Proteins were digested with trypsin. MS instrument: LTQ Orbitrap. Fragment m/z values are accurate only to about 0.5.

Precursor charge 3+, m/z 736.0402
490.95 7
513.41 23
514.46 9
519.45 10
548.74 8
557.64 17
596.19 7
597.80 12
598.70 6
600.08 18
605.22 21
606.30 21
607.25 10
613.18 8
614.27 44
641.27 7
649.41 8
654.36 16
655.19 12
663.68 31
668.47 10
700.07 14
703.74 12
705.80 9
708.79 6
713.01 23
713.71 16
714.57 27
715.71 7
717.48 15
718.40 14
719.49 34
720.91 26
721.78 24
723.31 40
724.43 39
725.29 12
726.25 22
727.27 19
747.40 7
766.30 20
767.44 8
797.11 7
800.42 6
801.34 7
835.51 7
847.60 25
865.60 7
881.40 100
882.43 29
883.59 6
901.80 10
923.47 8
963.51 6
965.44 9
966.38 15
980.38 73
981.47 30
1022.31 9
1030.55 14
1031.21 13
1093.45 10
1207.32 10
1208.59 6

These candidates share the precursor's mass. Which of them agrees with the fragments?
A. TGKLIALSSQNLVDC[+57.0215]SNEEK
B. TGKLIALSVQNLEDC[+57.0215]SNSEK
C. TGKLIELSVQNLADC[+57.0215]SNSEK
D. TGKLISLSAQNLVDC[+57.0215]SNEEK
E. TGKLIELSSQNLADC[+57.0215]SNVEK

D; TGKLISLSAQNLVDC[+57.0215]SNEEK. b and y ions matched: 19 for A, 8 for B, 7 for C, 24 for D and 5 for E.

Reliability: 99%
Fragment annotation:
| m/z | ion |
|---|---|
| 606.30 | y5 |
| 766.30 | y6 |
| 881.40 | y7 |
| 980.38 | y8 |
| 490.95 | y8^2+ |
| 1093.45 | y9 |
| 668.47 | y11^2+ |
| 703.74 | y12^2+ |
| 747.40 | y13^2+ |
| 847.60 | y15^2+ |
| 513.41 | b5 |
| 800.42 | b8 |
| 557.64 | b11^2+ |
| 614.27 | b12^2+ |
| 663.68 | b13^2+ |
| 720.91 | b14^2+ |
| 901.80 | b17^2+ |
| 966.38 | b18^2+ |
| 1030.55 | b19^2+ |
| 963.51 | y8-17 |
| 835.51 | b16-18^2+ |
| 514.46 | b5 iso1 |
| 607.25 | y5 iso1 |
| 767.44 | y6 iso1 |
| 882.43 | y7 iso1 |
| 981.47 | y8 iso1 |